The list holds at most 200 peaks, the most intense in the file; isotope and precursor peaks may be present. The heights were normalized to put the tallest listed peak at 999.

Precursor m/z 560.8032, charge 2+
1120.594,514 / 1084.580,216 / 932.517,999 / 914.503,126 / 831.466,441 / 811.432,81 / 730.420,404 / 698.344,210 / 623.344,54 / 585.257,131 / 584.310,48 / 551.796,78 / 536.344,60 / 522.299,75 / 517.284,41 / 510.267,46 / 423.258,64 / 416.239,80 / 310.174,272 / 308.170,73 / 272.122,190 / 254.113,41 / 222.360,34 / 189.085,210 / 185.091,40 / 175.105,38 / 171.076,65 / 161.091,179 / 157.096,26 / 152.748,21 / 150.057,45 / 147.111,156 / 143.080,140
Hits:
1) STTTGHLIYK, high, 99%
Modified residues: none | Elemental formula: C50H81N13O16 | Precursor error: -0.5 ppm | Share of listed intensity explained: 84% | Backbone bonds with an ion: 8 of 9 | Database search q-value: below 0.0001 | Measured neutral mass: 1119.592 Da | Residues the ladder does not order: G5-H6
Peak identities:
m/z 147.111: y1
m/z 161.091: a2
m/z 171.076: b2-H2O
m/z 189.085: b2
m/z 272.122: b3-H2O
m/z 308.170: int. GHL
m/z 310.174: y2
m/z 416.239: y7++
m/z 423.258: y3
m/z 517.284: y9++
m/z 536.344: y4
m/z 551.796: p-H2O++
m/z 585.257: b6
m/z 698.344: b7
m/z 730.420: y6
m/z 811.432: b8
m/z 831.466: y7
m/z 914.503: y8-H2O
m/z 932.517: y8
m/z 1120.594: p

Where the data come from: Taxon: Homo sapiens. Experimental condition: strain: HCT116; material: cells; treatment: doxorubicin and biotin; dose: doxorubicin 1 µM; biotin 50 µM; time: 24 h; medium: McCoy's 5A with dialyzed FBS; extract: streptavidin enrichment of biotinylated proteins. Enzyme used for proteolysis: trypsin. Instrument of acquisition: Q Exactive. Fragment m/z values are singly charged equivalents where a charge could be assigned, and as recorded otherwise.